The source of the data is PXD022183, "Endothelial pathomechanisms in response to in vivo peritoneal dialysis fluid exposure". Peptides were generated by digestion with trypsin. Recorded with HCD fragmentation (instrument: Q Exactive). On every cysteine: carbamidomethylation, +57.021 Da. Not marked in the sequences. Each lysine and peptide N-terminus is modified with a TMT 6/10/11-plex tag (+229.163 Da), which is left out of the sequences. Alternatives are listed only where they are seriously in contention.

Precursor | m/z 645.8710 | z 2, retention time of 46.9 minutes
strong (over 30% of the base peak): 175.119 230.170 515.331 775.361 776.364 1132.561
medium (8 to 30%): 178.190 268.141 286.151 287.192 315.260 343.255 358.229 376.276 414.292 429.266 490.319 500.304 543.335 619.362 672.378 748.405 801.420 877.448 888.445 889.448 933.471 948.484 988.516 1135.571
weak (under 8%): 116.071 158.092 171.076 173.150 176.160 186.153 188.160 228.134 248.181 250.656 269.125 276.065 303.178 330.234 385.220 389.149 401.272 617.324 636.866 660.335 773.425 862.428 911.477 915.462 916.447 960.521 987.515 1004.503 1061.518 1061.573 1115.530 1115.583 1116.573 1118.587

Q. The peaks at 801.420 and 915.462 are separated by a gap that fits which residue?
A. They sit 114.042 apart, and that matches asparagine (N) (residue mass 114.043).

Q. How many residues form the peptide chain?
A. Length: 7 residues.

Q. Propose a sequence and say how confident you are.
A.
1. LAEEENK - 0.99

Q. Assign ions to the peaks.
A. y1 at 376.28, y2 at 490.32, y3 at 619.36, y4 at 748.41, y5 at 877.45, y6 at 948.48, b1 at 343.26, b2 at 414.29, b3 at 543.34, b4 at 672.38, b5 at 801.42, b6 at 915.46, a1 at 315.26, a5 at 773.43, parent-H2O++ at 636.87, whole tag at 230.17
Looks chimeric with: GAAACDLVQR (2+, m/z 645.35): y1 at 175.12, y2 at 303.18, b2 at 358.23, b3 at 429.27, b4 at 500.30, y4 at 515.33, b5 at 660.34, b6 at 775.36, b7 at 888.45, b8 at 987.52